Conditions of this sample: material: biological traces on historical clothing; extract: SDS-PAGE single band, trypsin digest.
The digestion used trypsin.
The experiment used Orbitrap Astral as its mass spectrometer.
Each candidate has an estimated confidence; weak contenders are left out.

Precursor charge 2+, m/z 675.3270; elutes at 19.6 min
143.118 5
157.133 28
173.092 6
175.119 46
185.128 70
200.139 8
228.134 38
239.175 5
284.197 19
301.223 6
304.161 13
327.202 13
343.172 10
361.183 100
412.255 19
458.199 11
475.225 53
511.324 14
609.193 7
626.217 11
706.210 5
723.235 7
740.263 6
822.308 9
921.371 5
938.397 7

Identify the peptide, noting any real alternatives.
ALVQVVNC[+47.9847]NGER - 0.90

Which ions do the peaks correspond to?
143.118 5 ?
157.133 28 a2
173.092 6 ?
175.119 46 y1
185.128 70 b2
200.139 8 internal VQ-CO
228.134 38 internal VQ
239.175 5 ?
284.197 19 b3
301.223 6 ?
304.161 13 y2
327.202 13 internal VQV
343.172 10 y3-H2O
361.183 100 y3
412.255 19 b4
458.199 11 y4-NH3
475.225 53 y4
511.324 14 b5
609.193 7 y5-NH3
626.217 11 y5
706.210 5 ?
723.235 7 y6-NH3
740.263 6 y6
822.308 9 y7-NH3
921.371 5 y8-NH3
938.397 7 y8

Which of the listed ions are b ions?
b2, b3, b4 and b5.